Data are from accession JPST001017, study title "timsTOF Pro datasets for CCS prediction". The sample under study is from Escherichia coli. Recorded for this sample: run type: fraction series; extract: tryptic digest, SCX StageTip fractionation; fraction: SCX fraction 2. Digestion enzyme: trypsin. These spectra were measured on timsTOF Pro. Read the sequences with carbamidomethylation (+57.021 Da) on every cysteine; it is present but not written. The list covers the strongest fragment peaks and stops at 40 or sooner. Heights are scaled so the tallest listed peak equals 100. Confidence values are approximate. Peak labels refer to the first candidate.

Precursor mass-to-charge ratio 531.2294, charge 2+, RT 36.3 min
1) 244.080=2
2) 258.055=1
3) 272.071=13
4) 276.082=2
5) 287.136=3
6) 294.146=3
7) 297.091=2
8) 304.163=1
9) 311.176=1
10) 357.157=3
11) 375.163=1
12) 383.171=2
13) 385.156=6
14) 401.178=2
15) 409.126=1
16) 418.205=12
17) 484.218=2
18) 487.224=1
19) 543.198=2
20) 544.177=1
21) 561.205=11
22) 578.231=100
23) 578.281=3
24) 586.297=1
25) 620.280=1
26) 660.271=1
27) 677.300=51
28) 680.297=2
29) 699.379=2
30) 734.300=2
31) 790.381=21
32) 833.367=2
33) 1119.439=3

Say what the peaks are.
  304.163 y2
  418.205 y3
  578.231 y4
  677.300 y5
  790.381 y6
  272.071 b2
  385.156 b3
  484.218 b4
  287.136 y2-NH3
  401.178 y3-NH3
  561.205 y4-NH3
  660.271 y5-NH3
  357.157 a3

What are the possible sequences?
[Gln->pyro-Glu]-QCLVCNER (confidence 99%)

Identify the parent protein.
Transcriptional repressor NrdR (nrdR, P0A8D2), residues 30 to 37.